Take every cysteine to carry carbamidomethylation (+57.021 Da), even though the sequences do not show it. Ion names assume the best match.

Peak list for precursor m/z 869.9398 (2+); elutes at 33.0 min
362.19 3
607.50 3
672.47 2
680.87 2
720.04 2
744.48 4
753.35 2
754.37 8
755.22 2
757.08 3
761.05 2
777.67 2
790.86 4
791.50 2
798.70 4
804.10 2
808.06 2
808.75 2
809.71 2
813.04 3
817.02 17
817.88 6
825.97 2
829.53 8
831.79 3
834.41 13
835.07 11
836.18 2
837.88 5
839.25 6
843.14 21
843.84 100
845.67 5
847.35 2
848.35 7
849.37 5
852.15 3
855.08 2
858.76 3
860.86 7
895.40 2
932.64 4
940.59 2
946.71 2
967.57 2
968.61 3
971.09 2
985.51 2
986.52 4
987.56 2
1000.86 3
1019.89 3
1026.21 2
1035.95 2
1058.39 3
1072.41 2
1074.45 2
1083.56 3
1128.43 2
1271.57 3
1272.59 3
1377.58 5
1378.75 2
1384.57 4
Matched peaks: {"362.19": "y3", "607.50": "y6", "757.08": "y14²⁺", "967.57": "b9-H2O", "985.51": "b9", "1083.56": "y10", "1271.57": "y12", "1272.59": "y12 iso1", "1377.58": "b13", "1378.75": "b13 iso1", "1384.57": "y13"}
Top hit: IIQISTDDVFGGMSQK (confidence 0.90)
PTMs: none
Molecular formula: C75H123N19O26S
Explained intensity: 9%
Bonds covered: 7 of 15
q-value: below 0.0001

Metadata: Material from Eubacterium limosum was analysed. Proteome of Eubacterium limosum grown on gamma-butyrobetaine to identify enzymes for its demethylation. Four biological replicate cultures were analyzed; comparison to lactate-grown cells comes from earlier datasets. Experimental condition: strain: ATCC 8486; genome: CP019962.1; material: cells; treatment: gamma-butyrobetaine as growth substrate; dose: 50 mM; medium: defined anaerobic low salt medium. Enzyme used for proteolysis: trypsin. What were the spectra measured on? Orbitrap Fusion. Expect fragment mass errors of up to 0.5 m/z.